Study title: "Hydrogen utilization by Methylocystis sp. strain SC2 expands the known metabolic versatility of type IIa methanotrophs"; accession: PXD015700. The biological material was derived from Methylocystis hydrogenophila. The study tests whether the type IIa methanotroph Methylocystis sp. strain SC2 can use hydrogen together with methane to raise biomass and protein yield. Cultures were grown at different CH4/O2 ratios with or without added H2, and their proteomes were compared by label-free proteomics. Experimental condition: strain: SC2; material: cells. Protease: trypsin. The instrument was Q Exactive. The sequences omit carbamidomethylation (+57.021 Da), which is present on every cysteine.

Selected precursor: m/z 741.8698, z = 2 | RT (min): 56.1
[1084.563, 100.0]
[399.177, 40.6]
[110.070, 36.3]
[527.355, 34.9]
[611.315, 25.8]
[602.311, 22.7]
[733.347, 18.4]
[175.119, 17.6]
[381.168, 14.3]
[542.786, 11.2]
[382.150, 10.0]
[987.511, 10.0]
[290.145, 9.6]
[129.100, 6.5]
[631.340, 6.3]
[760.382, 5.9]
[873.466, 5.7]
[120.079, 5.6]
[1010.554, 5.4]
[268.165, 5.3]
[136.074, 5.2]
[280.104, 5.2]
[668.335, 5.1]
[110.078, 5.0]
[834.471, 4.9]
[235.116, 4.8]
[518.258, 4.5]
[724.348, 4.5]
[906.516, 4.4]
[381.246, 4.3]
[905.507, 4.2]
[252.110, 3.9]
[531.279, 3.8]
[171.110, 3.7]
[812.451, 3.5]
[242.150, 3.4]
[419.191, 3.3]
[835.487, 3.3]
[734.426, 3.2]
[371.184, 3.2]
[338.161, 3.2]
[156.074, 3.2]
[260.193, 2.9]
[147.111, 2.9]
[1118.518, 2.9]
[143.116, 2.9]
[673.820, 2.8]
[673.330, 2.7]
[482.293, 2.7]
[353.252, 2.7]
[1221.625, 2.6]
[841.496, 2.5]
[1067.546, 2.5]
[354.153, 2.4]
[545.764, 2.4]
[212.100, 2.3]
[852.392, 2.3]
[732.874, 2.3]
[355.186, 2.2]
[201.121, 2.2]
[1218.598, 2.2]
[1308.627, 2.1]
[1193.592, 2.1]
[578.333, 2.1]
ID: FNHPNLEIVEDR
Match probability: 0.99
Theoretical neutral mass: 1481.7263 Da
Error: -0.8 ppm
Matched intensity: 66%
Bonds covered: 11 of 11
Neutral mass: 1481.725 Da
Order taken from the database: none
Ions assigned: 110.070 imm. H; 120.079 imm. F; 175.119 y1; 252.110 internal NH; 290.145 y2; 371.184 a3; 381.168 b3-H2O; 382.150 b3-NH3; 399.177 b3; 419.191 y3; 518.258 y4; 542.786 y9²⁺; 602.311 y10-H2O²⁺; 611.315 y10²⁺; 631.340 y5; 668.335 y11²⁺; 760.382 y6; 852.392 b7; 873.466 y7; 987.511 y8; 1067.546 y9-NH3; 1084.563 y9; 1193.592 b10; 1221.625 y10; 1308.627 b11